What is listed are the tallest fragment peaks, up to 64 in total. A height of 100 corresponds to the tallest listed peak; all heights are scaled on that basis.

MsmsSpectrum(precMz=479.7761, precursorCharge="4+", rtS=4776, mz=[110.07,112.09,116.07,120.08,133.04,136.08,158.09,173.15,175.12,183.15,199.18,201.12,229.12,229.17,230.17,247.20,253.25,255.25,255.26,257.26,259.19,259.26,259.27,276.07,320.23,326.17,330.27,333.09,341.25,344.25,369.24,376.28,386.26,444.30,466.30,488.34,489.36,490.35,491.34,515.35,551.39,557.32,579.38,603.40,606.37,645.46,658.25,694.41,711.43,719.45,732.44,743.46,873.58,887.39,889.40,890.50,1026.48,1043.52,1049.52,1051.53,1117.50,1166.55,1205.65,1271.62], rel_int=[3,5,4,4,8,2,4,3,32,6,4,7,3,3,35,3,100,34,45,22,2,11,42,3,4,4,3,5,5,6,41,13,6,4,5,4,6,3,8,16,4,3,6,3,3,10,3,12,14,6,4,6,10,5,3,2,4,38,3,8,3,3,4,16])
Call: (tmt)-RPLDC(cam)GDIDIK(tmt)R (0.90)
PTMs: a TMT 6/10/11-plex tag on the N-terminus, carbamidomethylation on C5 and a TMT 6/10/11-plex tag on K11; Chemical formula: C76[13C]8H144N22[15N]2O24S; Intensity explained: 34%; Cleavages seen: 4 of 11; Neutral mass: 1915.075 Da; Residues the ladder does not order: R1-D4, C5-D7, I8-D9, I10-K11
What each peak is: y1 175.12, y3 645.46, y5 873.58, y8 1205.65, b4 711.43, b7 1043.52, b9 1271.62, y1-NH3 158.09, y2-NH3 515.35, y4-NH3 743.46, b2-NH3 466.30, b3-NH3 579.38, b4-NH3 694.41, b7-NH3 1026.48, int(PLD) 326.17, int(DC(cam)G) 333.09, int(PLDC(cam)GD) 658.25, imm(R-NH3) 112.09, imm(C(cam)) 133.04, intact tag 230.17

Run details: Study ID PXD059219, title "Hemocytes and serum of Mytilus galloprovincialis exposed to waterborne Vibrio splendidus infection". The analysed material came from Mytilus galloprovincialis. Recorded for this sample: run type: fraction series; material: hemocytes; tmt mix: 5 control and 5 Vibrio splendidus infected pools; fraction: high pH fraction 5. The protease here was trypsin. The data come from LTQ Orbitrap Elite.